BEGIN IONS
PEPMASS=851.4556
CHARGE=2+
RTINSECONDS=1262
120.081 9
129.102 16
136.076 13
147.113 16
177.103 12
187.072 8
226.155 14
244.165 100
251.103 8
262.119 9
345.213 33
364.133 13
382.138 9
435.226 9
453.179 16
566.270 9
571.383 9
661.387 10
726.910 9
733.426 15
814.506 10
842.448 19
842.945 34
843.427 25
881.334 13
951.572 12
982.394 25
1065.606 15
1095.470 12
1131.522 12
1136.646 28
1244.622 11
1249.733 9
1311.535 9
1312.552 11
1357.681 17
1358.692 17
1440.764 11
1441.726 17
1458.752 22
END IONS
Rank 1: YSMALANHKDIITPK, probability 99%
Modified residues: none
Chemical formula: C76H124N20O22S
Calculated mass: 1700.8920 Da
Error: +2.7 ppm
Cleavages seen: 12 of 14
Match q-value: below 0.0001
From protein: DegT/DnrJ/EryC1/StrS aminotransferase (Celly_1620, F0RAA0)
Location: 261-275
Measured neutral mass: 1700.897 Da
Order not shown by the fragments: Y1-S2, K9-D10
Peaks accounted for:
129.102	y1-H2O
136.076	immonium Y
147.113	y1
226.155	y2-H2O
244.165	y2
251.103	b2
345.213	y3
364.133	b3-H2O
382.138	b3
453.179	b4
566.270	b5
571.383	y5
814.506	y7
842.448	precursor-H2O^2
842.945	precursor-NH3^2
951.572	y8
1065.606	y9
1131.522	b10
1136.646	y10
1244.622	b11
1249.733	y11
1357.681	b12
1358.692	b12 iso1
1441.726	b13-NH3
1458.752	b13

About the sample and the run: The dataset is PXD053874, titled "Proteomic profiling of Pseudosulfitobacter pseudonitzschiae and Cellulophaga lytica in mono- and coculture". Species listed for the study: Cellulophaga lytica and Pseudosulfitobacter pseudonitzschiae. Recorded for this sample: material: cells from agar colonies; medium: RMAR agar (1.2% agar). Enzyme: trypsin. Fragmentation by HCD; spectra measured on Orbitrap Exploris 480.